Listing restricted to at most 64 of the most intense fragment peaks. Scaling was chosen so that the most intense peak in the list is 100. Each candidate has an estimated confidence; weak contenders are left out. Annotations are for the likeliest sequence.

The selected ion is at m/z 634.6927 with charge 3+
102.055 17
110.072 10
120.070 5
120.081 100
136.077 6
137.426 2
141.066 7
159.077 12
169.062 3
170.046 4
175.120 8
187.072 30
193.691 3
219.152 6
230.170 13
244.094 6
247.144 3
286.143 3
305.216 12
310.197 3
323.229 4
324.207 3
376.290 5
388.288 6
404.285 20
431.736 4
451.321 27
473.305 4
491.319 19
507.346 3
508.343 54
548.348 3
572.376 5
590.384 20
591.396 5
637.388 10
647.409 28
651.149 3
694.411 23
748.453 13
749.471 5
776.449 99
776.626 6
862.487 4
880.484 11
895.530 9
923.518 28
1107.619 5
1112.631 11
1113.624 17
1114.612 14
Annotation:
451.321  y1 +K(+304.21)
508.343  y2 +G
637.388  y3 +E
694.411  y4 +G
880.484  y6 +GE
404.285  b1 +(+304.21)-V
491.319  b2 +S
590.384  b3 +V
647.409  b4 +G
776.449  b5 +E
923.518  b6 +F
310.197  y3-H2O++
431.736  y6-H2O++
473.305  b2-H2O
572.376  b3-H2O
376.290  a1
748.453  a5
895.530  a6
159.077  internal GE-CO
169.062  internal GE-H2O
187.072  internal GE
219.152  internal FV-CO
244.094  internal GEG
247.144  internal FV
286.143  internal VGE
102.055  immonium E
120.081  immonium F
305.216  tag ion
Top hit: (+304.21)-VSVGEFVGEGEGK(+304.21), 99%
PTMs: a TMTpro tag on the N-terminus and a TMTpro tag on K13
Chemical formula: C72[13C]14H138N16[15N]4O27
Precursor error: +9.0 ppm
Intensity explained: 80%
Source protein: Double-stranded RNA-binding protein Staufen homolog 1 (Stau1, Q9Z108)
Position in protein: 132-144
Precursor neutral mass: 1901.056 Da
Residues the ladder does not order: G8-E9

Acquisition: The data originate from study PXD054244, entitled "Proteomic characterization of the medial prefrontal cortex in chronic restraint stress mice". Source species: Mus musculus. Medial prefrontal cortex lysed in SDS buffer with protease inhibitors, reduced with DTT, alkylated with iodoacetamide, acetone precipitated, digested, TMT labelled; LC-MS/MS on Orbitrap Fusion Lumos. The sample was digested using trypsin. The instrument used was Orbitrap Fusion Lumos.